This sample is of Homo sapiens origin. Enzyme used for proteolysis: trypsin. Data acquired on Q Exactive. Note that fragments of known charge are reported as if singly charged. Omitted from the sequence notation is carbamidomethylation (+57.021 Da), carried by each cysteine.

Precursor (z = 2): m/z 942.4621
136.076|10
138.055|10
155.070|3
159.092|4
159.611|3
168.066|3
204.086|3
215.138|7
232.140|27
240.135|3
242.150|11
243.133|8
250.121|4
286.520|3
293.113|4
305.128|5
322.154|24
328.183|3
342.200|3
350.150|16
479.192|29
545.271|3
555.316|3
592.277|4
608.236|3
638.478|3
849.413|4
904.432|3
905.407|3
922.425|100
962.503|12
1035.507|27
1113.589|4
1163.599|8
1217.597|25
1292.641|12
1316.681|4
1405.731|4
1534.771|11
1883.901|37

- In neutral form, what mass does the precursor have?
  It is 1882.910 Da, since (m/z − 1.00728) × 2 gives that value.

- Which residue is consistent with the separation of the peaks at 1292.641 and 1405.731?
  Peak-to-peak difference 113.090; matches leucine or isoleucine (L/I), residue mass 113.084.

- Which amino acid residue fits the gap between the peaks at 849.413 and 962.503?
  Gap of 113.090 observed, consistent with residue mass 113.084 for leucine or isoleucine (L/I).

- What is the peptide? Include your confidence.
  WYEIEKIPTTFEN(+0.98)GR
Reliability: fairly high
Other contenders: none close

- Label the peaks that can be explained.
  136.076 = Y immonium, 159.092 = W immonium, 215.138 = internal-EI-CO, 232.140 = y2, 243.133 = internal-EI, 293.113 = internal-YE, 322.154 = a2, 350.150 = b2, 479.192 = b3, 592.277 = b4, 849.413 = b6, 905.407 = y8-NH3, 922.425 = y8, 962.503 = b7, 1035.507 = y9, 1163.599 = y10, 1292.641 = y11, 1405.731 = y12, 1534.771 = y13